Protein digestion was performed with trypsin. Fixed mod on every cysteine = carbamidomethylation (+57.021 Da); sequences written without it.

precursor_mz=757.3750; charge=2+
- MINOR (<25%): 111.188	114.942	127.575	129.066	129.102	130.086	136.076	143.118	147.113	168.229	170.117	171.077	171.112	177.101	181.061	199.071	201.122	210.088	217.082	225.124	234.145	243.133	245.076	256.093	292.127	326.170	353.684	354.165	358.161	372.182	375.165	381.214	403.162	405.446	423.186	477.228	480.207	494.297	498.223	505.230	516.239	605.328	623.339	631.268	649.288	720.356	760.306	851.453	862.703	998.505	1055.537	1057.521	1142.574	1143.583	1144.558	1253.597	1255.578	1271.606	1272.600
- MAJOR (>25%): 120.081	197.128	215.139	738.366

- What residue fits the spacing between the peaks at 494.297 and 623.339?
  The separation is 129.042, consistent with glutamate (E) at residue mass 129.043.

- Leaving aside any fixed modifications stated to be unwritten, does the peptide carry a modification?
  Nope.

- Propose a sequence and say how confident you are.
  EIESGFIDELFSK (confidence 0.99)

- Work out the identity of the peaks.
  120.081	Imm-F
129.102	y1-18
130.086	y1-17
147.113	y1
199.071	internal ES-18
215.139	a2
217.082	internal ES
225.124	b2-18
234.145	y2
243.133	b2
245.076	internal DE
292.127	internal SGF
354.165	b3-18
358.161	internal IDE
372.182	b3
381.214	y3
477.228	internal ELFS
494.297	y4
498.223	b5-18
505.230	internal FIDE
516.239	b5
605.328	y5-18
623.339	y5
720.356	y6-18
738.366	y6
851.453	y7
998.505	y8
1055.537	y9
1142.574	y10
1143.583	y10 iso1
1253.597	y11-18
1271.606	y11
1272.600	y11 iso1

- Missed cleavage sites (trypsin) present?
  Zero missed sites.